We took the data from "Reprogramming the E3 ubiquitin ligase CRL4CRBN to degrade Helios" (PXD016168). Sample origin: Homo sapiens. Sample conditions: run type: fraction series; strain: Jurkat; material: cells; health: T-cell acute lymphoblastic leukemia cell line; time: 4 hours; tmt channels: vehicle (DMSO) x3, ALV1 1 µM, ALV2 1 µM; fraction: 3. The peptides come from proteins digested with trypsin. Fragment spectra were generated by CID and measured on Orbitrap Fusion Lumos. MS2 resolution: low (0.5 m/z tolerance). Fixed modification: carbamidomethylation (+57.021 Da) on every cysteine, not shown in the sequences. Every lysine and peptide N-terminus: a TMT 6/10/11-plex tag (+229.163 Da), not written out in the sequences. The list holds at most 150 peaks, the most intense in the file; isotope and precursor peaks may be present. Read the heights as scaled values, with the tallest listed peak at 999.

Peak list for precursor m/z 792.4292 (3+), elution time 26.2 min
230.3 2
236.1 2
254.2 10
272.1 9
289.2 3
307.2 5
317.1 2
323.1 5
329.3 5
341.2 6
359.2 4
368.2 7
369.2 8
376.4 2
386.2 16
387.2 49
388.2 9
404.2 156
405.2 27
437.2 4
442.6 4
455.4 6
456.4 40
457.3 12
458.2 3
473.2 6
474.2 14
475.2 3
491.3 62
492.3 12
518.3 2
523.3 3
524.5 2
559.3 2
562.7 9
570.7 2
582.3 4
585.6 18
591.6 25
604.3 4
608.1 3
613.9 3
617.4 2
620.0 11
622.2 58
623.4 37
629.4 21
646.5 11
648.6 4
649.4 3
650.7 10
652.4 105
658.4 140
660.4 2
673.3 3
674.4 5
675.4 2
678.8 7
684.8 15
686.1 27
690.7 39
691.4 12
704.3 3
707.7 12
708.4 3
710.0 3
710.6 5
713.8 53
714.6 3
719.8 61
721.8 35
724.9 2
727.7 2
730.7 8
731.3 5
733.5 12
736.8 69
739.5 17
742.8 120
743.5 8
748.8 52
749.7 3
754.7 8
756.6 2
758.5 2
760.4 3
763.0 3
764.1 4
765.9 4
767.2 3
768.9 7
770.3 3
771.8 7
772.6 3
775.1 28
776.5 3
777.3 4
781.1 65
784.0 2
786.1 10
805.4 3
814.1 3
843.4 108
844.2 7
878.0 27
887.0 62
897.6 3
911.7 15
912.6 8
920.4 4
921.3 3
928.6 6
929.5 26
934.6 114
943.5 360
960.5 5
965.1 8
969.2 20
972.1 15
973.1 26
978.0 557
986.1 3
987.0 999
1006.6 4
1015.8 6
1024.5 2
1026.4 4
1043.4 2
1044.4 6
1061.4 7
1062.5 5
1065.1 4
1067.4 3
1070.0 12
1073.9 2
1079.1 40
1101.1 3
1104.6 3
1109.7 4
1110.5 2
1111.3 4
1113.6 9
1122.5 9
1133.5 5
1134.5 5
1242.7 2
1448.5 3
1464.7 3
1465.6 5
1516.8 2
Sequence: VQPKPPHGAAENSLSPSSN - confident
PTMs: only the fixed ones
Chemical formula: C97[13C]8H169N27[15N]2O33
From protein: T-cell surface antigen CD2 (CD2, P06729)
Position in protein: 333-351
Order taken from the database: V1-K4, P5-H7, G8-A9, E11-N12
Peak annotations: 404.2 (y4+), 491.3 (y5+), 934.6 (y9+), 456.4 (b4++), 622.2 (b7++), 686.1 (b9++), 721.8 (b10++), 843.4 (b12++), 887.0 (b13++), 591.6 (b13+++), 629.4 (b14+++), 987.0 (b15++), 658.4 (b15+++), 690.7 (b16+++), 1079.1 (b17++), 719.8 (b17+++), 748.8 (b18+++), 387.2 (y4-NH3+), 742.8 (b18-H2O+++), 652.4 (b15-H2O+++ or b15-NH3+++), 978.0 (b15-H2O++ or b15-NH3++), 388.2 (y4-NH3+ iso1), 405.2 (y4+ iso1), 492.3 (y5+ iso1)